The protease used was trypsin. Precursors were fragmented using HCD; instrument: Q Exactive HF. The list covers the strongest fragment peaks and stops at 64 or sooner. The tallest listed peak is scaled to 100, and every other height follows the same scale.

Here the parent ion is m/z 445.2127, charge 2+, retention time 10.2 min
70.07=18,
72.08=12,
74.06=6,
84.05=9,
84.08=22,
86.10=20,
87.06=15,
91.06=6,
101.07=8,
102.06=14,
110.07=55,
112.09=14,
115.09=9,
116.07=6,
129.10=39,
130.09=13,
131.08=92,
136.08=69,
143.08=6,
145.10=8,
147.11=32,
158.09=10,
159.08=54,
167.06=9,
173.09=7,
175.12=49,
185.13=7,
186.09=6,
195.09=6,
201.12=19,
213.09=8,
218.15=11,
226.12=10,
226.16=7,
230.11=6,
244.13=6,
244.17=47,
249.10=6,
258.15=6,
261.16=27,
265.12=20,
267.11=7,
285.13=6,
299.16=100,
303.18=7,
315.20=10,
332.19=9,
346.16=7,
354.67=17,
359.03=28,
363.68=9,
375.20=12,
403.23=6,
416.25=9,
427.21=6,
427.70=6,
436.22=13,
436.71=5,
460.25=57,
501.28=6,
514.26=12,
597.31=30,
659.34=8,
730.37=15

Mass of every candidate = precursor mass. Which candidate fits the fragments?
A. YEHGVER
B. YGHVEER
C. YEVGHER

Candidate A: YEHGVER. Compare the matched b and y ions: 6 for A, 2 for B and 4 for C.

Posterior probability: 99%
Explained peaks: {"175.12": "y1", "403.23": "y3", "460.25": "y4", "597.31": "y5", "299.16": "y5^2+", "363.68": "y6^2+", "158.09": "y1-17", "354.67": "y6-18^2+", "265.12": "a2", "72.08": "Imm-V", "84.05": "Imm-E-18", "102.06": "Imm-E", "110.07": "Imm-H", "112.09": "Imm-R-17", "136.08": "Imm-Y"}